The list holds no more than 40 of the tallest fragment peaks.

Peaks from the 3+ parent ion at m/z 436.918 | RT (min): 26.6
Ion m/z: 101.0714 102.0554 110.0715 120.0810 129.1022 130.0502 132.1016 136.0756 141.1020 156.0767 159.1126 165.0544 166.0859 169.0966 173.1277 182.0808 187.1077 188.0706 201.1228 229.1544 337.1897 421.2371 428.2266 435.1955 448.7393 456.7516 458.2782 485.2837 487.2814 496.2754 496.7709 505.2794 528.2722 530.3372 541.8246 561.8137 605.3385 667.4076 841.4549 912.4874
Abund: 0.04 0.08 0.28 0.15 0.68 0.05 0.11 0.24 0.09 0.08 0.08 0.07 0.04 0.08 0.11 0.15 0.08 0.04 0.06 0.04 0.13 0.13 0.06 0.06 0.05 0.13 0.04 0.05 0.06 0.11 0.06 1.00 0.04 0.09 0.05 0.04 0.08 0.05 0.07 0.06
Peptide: VSIPASSHGKRGL (0.99)
PTMs: none
Chemical formula: C56H97N19O17
Share of listed intensity explained: 56%
Source protein: LIM domain kinase 1 (LIMK1, P53667)
Location: 166-178
Residues whose order the peaks leave open: G9-G12
Peak assignments: y10++ 505.2794 | imm(H) 110.0715 | y9++ 456.7516 | y10+++ 337.1897 | y8++ 421.2371 | y1 132.1016 | y10-H2O++ 496.2754 | internal-SI-CO 173.1277 | y5 530.3372 | a2 159.1126 | y12++ 605.3385 | b2-H2O 169.0966 | b2 187.1077 | y8 841.4549 | y10-NH3++ 496.7709 | y9 912.4874 | internal-SI 201.1228 | y6 667.4076 | y11++ 561.8137

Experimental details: The origin of the sample is Homo sapiens. Experimental condition: material: prefrontal cortex, sarkosyl-insoluble filament extract; clinical group: FTLD-TDP type C; extract: sarkosyl-insoluble, chymotrypsin digest; fraction: 4. Digestion enzyme: chymotrypsin. Precursors were fragmented using HCD; instrument: Q Exactive Plus.